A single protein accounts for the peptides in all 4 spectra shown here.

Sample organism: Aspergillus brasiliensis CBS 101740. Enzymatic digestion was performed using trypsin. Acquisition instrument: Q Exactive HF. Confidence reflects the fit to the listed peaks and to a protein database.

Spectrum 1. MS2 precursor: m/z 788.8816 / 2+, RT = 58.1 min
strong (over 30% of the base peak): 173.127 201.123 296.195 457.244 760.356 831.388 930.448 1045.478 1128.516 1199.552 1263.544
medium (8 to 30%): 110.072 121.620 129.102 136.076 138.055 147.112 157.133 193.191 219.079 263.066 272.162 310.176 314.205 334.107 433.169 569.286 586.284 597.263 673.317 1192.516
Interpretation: ISIAM(ox)DVASSEFYK (confidence 0.99)
Labelled peaks: [(831.388, "y_7"), (1045.478, "y_9"), (201.123, "b_2"), (1263.544, "y_11"), (173.127, "a_2"), (296.195, "b_3-H2O"), (760.356, "y_6"), (1199.552, "y_11-CH4SO"), (930.448, "y_8"), (1128.516, "y_10-CH4SO"), (457.244, "y_3"), (334.107, "internal-AM(ox)D"), (1192.516, "y_10"), (310.176, "y_2"), (147.112, "y_1"), (314.205, "b_3"), (129.102, "y_1-H2O"), (136.076, "imm(Y)"), (586.284, "y_4"), (673.317, "y_5"), (219.079, "internal-AM(ox)"), (263.066, "internal-M(ox)D")]

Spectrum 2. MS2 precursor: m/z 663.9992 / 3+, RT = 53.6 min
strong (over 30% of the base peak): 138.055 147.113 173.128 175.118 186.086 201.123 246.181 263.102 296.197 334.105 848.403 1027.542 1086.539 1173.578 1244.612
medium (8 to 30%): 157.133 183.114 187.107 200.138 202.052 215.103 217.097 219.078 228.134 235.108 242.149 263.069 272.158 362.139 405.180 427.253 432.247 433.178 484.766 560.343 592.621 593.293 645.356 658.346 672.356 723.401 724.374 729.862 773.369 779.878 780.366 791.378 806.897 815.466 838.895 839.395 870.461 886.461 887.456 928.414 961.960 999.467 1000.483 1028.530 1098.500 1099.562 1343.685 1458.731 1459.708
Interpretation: ISIAM(ox)DVASSEFYKADVK (confidence 0.99)
Labelled peaks: [(246.181, "y_2"), (173.128, "a_2"), (1244.612, "y_11"), (334.105, "internal-AM(ox)D"), (201.123, "b_2"), (1173.578, "y_10"), (147.113, "y_1"), (296.197, "b_3-H2O"), (1086.539, "y_9"), (219.078, "internal-AM(ox)"), (839.395, "y_15²⁺ isotope"), (870.461, "y_7"), (362.139, "internal-M(ox)DV"), (263.069, "internal-M(ox)D"), (723.401, "y_6"), (432.247, "y_4"), (729.862, "y_13²⁺"), (779.878, "b_14²⁺"), (838.895, "y_15²⁺"), (200.138, "internal-KA"), (433.178, "internal-AM(ox)DV"), (272.158, "y_5-NH3²⁺"), (215.103, "internal-DV"), (187.107, "internal-DV-CO"), (560.343, "y_5"), (806.897, "b_15-NH3²⁺"), (183.114, "b_2-H2O"), (672.356, "y_12²⁺"), (1343.685, "y_12"), (1458.731, "y_13")]

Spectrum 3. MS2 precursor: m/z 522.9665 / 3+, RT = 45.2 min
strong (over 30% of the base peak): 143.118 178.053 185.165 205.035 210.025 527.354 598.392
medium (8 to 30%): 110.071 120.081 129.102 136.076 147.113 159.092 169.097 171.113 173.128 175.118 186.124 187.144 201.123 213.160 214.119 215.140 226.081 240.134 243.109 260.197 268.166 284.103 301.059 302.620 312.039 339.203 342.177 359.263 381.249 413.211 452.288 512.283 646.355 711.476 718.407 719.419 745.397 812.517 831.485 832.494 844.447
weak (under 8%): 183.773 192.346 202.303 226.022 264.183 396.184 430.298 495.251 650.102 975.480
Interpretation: AVQNVNETIAPAVIK (confidence 0.99)
Labelled peaks: [(143.118, "a_2"), (598.392, "y_6"), (527.354, "y_5"), (268.166, "internal-PAV"), (711.476, "y_7"), (129.102, "y_1-H2O"), (171.113, "b_2"), (339.203, "internal-APAV"), (147.113, "y_1"), (812.517, "y_8"), (512.283, "b_5"), (260.197, "y_2"), (342.177, "internal-VQN"), (413.211, "b_4"), (359.263, "y_3"), (240.134, "internal-APA"), (381.249, "internal-PAVI"), (430.298, "y_4"), (264.183, "y_5²⁺"), (396.184, "b_4-NH3"), (495.251, "b_5-NH3")]

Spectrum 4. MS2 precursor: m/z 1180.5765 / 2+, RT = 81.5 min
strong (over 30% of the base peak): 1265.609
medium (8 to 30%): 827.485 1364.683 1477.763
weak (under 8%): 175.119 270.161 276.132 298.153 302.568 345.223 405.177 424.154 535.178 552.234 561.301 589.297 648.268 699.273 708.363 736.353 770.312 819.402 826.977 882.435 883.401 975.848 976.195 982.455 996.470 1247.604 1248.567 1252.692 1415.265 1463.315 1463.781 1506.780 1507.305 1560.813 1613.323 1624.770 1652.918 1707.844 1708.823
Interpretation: LAFQEFM(ox)IVPNTASSFSEGLR (confidence 0.90)
Labelled peaks: [(1265.609, "y_12"), (1364.683, "y_13"), (1477.763, "y_14"), (883.401, "b_7"), (882.435, "y_8"), (1248.567, "y_12-NH3"), (276.132, "internal-FQ"), (345.223, "y_3"), (175.119, "y_1"), (405.177, "internal-FQE"), (1247.604, "y_12-H2O"), (996.470, "b_8"), (1624.770, "y_15"), (424.154, "internal-EFM(ox)"), (561.301, "y_5"), (736.353, "b_6"), (819.402, "b_7-CH4SO"), (708.363, "y_6"), (589.297, "b_5")]

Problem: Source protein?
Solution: Enolase (ASPBRDRAFT_129036, A0A1L9UGE4).

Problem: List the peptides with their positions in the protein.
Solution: AVQNVNETIAPAVIK (65-79), LAFQEFMIVPNTASSFSEGLR (164-184), ISIAMDVASSEFYK (241-254), ISIAMDVASSEFYKADVK (241-258).

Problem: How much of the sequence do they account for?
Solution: Of 438 residues, they cover 54 (12%).